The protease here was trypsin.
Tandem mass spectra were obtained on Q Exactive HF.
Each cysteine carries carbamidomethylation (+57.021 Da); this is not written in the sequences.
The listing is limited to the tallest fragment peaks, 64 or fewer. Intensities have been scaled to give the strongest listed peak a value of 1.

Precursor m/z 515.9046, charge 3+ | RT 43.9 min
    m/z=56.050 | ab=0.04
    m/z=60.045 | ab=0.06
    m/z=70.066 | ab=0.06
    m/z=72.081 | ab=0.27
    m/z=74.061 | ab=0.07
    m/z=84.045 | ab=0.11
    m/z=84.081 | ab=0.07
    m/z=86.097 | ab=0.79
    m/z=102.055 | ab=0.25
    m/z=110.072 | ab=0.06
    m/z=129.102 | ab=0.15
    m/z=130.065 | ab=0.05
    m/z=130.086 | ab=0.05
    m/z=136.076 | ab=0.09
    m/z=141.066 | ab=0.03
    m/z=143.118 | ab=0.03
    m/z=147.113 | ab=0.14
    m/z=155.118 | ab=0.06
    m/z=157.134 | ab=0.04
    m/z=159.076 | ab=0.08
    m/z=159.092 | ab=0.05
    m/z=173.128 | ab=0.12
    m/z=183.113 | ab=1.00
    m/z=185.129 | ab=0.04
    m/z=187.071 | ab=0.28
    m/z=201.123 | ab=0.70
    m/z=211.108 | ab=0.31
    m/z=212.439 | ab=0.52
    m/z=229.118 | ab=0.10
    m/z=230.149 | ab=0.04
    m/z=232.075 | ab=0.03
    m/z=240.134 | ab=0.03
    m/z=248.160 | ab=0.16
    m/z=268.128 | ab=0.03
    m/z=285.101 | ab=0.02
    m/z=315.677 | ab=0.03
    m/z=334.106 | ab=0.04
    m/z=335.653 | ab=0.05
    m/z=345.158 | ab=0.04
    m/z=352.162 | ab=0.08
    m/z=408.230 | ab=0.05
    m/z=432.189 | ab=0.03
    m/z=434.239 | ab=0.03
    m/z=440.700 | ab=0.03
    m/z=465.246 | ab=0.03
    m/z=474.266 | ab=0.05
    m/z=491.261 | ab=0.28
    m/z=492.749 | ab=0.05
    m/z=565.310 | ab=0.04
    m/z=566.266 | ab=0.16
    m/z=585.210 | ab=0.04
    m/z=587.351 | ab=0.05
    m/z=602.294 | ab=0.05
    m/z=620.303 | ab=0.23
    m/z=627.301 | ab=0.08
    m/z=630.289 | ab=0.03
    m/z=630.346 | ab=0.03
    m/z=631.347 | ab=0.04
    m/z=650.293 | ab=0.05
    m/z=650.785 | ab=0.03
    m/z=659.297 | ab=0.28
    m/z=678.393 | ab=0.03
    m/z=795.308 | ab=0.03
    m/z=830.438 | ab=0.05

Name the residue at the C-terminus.
Lysine, written K.

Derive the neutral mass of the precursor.
M = (m/z − 1.00728) × 3 = 1544.692 Da.

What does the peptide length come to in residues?
13 residues long.

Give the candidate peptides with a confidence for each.
EVGEM(ox)HNIEGWTK, high

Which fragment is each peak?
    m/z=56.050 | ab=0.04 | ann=?
    m/z=60.045 | ab=0.06 | ann=?
    m/z=70.066 | ab=0.06 | ann=?
    m/z=72.081 | ab=0.27 | ann=imm(V)
    m/z=74.061 | ab=0.07 | ann=y1++
    m/z=84.045 | ab=0.11 | ann=imm(E-H2O)
    m/z=84.081 | ab=0.07 | ann=imm(K-NH3)
    m/z=86.097 | ab=0.79 | ann=imm(L/I)
    m/z=102.055 | ab=0.25 | ann=a1
    m/z=110.072 | ab=0.06 | ann=imm(H)
    m/z=129.102 | ab=0.15 | ann=y1-H2O
    m/z=130.065 | ab=0.05 | ann=?
    m/z=130.086 | ab=0.05 | ann=y1-NH3
    m/z=136.076 | ab=0.09 | ann=?
    m/z=141.066 | ab=0.03 | ann=?
    m/z=143.118 | ab=0.03 | ann=?
    m/z=147.113 | ab=0.14 | ann=y1
    m/z=155.118 | ab=0.06 | ann=?
    m/z=157.134 | ab=0.04 | ann=?
    m/z=159.076 | ab=0.08 | ann=int GE-CO
    m/z=159.092 | ab=0.05 | ann=imm(W)
    m/z=173.128 | ab=0.12 | ann=?
    m/z=183.113 | ab=1.00 | ann=?
    m/z=185.129 | ab=0.04 | ann=?
    m/z=187.071 | ab=0.28 | ann=int GE
    m/z=201.123 | ab=0.70 | ann=a2
    m/z=211.108 | ab=0.31 | ann=b2-H2O
    m/z=212.439 | ab=0.52 | ann=?
    m/z=229.118 | ab=0.10 | ann=b2
    m/z=230.149 | ab=0.04 | ann=y2-H2O
    m/z=232.075 | ab=0.03 | ann=?
    m/z=240.134 | ab=0.03 | ann=?
    m/z=248.160 | ab=0.16 | ann=y2
    m/z=268.128 | ab=0.03 | ann=b3-H2O
    m/z=285.101 | ab=0.02 | ann=int M(ox)H
    m/z=315.677 | ab=0.03 | ann=?
    m/z=334.106 | ab=0.04 | ann=int GEM(ox)
    m/z=335.653 | ab=0.05 | ann=?
    m/z=345.158 | ab=0.04 | ann=int GWT
    m/z=352.162 | ab=0.08 | ann=?
    m/z=408.230 | ab=0.05 | ann=?
    m/z=432.189 | ab=0.03 | ann=?
    m/z=434.239 | ab=0.03 | ann=y3
    m/z=440.700 | ab=0.03 | ann=?
    m/z=465.246 | ab=0.03 | ann=?
    m/z=474.266 | ab=0.05 | ann=?
    m/z=491.261 | ab=0.28 | ann=y4
    m/z=492.749 | ab=0.05 | ann=y8++
    m/z=565.310 | ab=0.04 | ann=?
    m/z=566.266 | ab=0.16 | ann=y9++
    m/z=585.210 | ab=0.04 | ann=?
    m/z=587.351 | ab=0.05 | ann=?
    m/z=602.294 | ab=0.05 | ann=y5-H2O
    m/z=620.303 | ab=0.23 | ann=y5
    m/z=627.301 | ab=0.08 | ann=y11-CH4SO++
    m/z=630.289 | ab=0.03 | ann=?
    m/z=630.346 | ab=0.03 | ann=?
    m/z=631.347 | ab=0.04 | ann=?
    m/z=650.293 | ab=0.05 | ann=y11-H2O++
    m/z=650.785 | ab=0.03 | ann=y11-NH3++
    m/z=659.297 | ab=0.28 | ann=y11++
    m/z=678.393 | ab=0.03 | ann=?
    m/z=795.308 | ab=0.03 | ann=b7-H2O
    m/z=830.438 | ab=0.05 | ann=?
Likely interfering peptide: DVHIVGYAR (2+, m/z 515.28): b3 352.162, b4 465.246, y5 565.310, y6 678.393